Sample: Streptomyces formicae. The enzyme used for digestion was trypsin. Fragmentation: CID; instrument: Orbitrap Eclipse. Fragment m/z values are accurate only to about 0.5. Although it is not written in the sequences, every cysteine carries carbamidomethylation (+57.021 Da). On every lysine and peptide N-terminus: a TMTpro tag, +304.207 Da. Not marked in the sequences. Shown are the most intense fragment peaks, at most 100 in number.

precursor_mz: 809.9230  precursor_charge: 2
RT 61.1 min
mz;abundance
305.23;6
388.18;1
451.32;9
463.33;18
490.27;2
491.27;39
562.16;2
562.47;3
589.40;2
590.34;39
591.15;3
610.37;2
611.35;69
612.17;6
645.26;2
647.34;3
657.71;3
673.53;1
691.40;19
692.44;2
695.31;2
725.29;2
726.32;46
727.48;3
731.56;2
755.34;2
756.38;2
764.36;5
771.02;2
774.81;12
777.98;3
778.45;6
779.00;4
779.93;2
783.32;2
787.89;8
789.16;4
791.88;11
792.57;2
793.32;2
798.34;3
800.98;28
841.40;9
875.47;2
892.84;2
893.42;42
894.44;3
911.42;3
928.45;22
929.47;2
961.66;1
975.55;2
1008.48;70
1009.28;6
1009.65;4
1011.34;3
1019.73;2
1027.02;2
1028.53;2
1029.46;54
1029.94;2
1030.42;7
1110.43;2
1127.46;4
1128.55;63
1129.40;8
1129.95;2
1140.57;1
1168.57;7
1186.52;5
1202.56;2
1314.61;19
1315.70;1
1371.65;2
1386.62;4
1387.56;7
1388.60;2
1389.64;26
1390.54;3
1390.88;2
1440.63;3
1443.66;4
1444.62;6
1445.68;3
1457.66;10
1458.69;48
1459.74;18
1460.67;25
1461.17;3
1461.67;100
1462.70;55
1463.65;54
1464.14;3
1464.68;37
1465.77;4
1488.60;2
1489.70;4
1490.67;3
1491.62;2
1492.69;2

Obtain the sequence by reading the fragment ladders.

For the precursor at m/z 809.9230 in charge state 2+, the neutral mass is 1617.831 Da.

y-ion series, C-terminus onward, starting at 19.018 (water plus a proton):
y1 451.32: +432.30 = K(+304.21)
y2 611.35: +160.03 = C(+57.02)
y3 726.32: +114.97 = D
y4 841.40: +115.08 = D
y5 928.45: +87.05 = S
y6 1029.46: +101.01 = T
y7 1128.55: +99.09 = V
Mass difference, last y ion to MH+: 490.29 = W with the terminal +304.21

b series, N-terminal residue first, counted from a proton (1.007):
b1 491.27: +490.26 = W with the terminal +304.21
b2 590.34: +99.07 = V
b3 691.40: +101.06 = T
b4 778.45: +87.05 = S
b5 893.42: +114.97 = D
b6 1008.48: +115.06 = D
b7 1168.57: +160.09 = C(+57.02)
Going from the last b ion to the whole peptide (MH+ minus water): 432.26 = K(+304.21)

The spectrum matches WVTSDDCK, whose calculated mass is 1617.832 Da.

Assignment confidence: secure
Marked peaks:
451.32	y1
463.33	a1
491.27	b1
562.47	a2
590.34	b2
591.15	b2 isotope
611.35	y2
612.17	y2 isotope
691.40	b3
692.44	b3 isotope
726.32	y3
727.48	y3 isotope
778.45	b4
800.98	precursor-H2O++
841.40	y4
875.47	b5-H2O
893.42	b5
894.44	b5 isotope
911.42	y5-NH3
928.45	y5
929.47	y5 isotope
1008.48	b6
1009.28	b6 isotope
1029.46	y6
1110.43	y7-H2O
1128.55	y7
1129.40	y7 isotope
1168.57	b7